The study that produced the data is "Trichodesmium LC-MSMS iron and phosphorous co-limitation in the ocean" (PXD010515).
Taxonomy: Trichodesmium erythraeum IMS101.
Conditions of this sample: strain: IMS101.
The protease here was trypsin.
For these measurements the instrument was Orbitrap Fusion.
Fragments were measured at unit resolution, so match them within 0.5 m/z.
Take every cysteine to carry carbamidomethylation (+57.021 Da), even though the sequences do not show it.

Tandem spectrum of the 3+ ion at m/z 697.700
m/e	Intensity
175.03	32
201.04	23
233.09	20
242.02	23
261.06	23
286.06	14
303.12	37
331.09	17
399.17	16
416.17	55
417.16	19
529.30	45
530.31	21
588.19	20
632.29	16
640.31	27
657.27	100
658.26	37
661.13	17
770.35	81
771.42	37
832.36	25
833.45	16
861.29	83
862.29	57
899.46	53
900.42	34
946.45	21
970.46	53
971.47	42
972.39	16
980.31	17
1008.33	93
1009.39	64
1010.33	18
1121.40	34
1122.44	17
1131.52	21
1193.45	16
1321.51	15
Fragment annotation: y(1) = 175.03, y(2) = 303.12, y(3) = 416.17, y(4) = 529.30, y(5) = 657.27, y(6) = 770.35, y(7) = 899.46, y(8) = 970.46, y(16) 2+ = 946.45, b(2) = 201.04, b(5) = 588.19, b(8) = 861.29, b(9) = 1008.33, b(10) = 1121.40, b(12) = 1321.51, b(12) 2+ = 661.13, y(2)-NH3 = 286.06, y(3)-NH3 = 399.17, y(5)-NH3 = 640.31, y(3) iso1 = 417.16, y(4) iso1 = 530.31, y(5) iso1 = 658.26, y(6) iso1 = 771.42, b(8) iso1 = 862.29, y(7) iso1 = 900.42, b(9) iso1 = 1009.39, b(10) iso1 = 1122.44
Candidate: SIYHSSADFLAELQLIQR 99%
PTMs: none | Formula: C94H147N25O29 | Theoretical neutral mass: 2090.0797 Da | Explained intensity: 80% | Backbone bonds with an ion: 12 of 17 | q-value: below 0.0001 | Source protein: Phosphoenolpyruvate carboxylase (ppc, Q117S5) | Protein's organism: Trichodesmium erythraeum | Observed mass: 2090.078 Da | Order not shown by the fragments: S1-I2, Y3-S5, S6-D8